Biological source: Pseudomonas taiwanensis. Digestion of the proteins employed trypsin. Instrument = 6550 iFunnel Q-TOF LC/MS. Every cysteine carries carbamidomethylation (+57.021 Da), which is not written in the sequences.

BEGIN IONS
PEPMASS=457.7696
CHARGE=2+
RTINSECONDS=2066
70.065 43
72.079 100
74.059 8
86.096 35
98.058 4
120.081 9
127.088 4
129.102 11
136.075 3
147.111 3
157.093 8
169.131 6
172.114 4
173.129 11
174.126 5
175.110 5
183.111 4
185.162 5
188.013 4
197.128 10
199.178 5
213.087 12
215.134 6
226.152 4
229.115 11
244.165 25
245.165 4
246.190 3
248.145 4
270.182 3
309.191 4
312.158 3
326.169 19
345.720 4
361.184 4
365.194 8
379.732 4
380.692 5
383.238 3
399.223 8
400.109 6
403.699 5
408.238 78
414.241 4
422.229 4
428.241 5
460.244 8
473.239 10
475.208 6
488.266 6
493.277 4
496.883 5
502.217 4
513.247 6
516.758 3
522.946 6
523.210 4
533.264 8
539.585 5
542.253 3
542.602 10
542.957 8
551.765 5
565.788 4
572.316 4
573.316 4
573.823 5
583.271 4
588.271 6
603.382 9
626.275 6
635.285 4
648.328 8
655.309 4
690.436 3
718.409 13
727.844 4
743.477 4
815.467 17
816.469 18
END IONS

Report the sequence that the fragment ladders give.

The precursor appears at m/z 457.7696 with charge 2+; its neutral mass is 913.525 Da.

y series, read from the C-terminus, beginning at water plus a proton (19.018):
y1 147.111: +128.093 = K
y2 244.165: +97.054 = P
y(n) 603.382: +359.217 = a stretch of undetermined residues
y(n) 718.409: +115.027 = D
y(n) 815.467: +97.058 = P
Beyond the last y ion, up to the whole peptide (MH+): 99.06 = V

b ions in order from the N-terminus, measured from a proton (1.007):
b2 197.128: +196.121 = maybe P + V; order not shown
b3 312.158: +115.030 = D
b5 572.316: +260.158 = maybe F + L/I; order not shown
(MH+ - H2O) less the final b ion: 324.21 = a stretch of undetermined residues

Between the cleavages of b 572.316 and y 244.165, by the precursor mass: 99.06 = V

Reading, N- to C-terminus: VPD{260.158}VPK (unresolved stretches are given as masses).

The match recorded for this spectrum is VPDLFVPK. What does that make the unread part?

LF accounts for the 260.158 gap (calc. 260.152).
The whole peptide comes to 913.527 Da, against 913.525 measured.

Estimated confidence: very strong, 99%
Labelled peaks:
- 70.065: Imm-P
- 72.079: Imm-V
- 86.096: Imm-L/I
- 120.081: Imm-F
- 129.102: y1-H2O
- 147.111: y1
- 169.131: a2
- 197.128: b2
- 213.087: int PD
- 226.152: y2-H2O
- 244.165: y2
- 312.158: b3
- 326.169: int PDL
- 408.238: y7++
- 473.239: int PDLF
- 572.316: b5
- 603.382: y5
- 718.409: y6
- 815.467: y7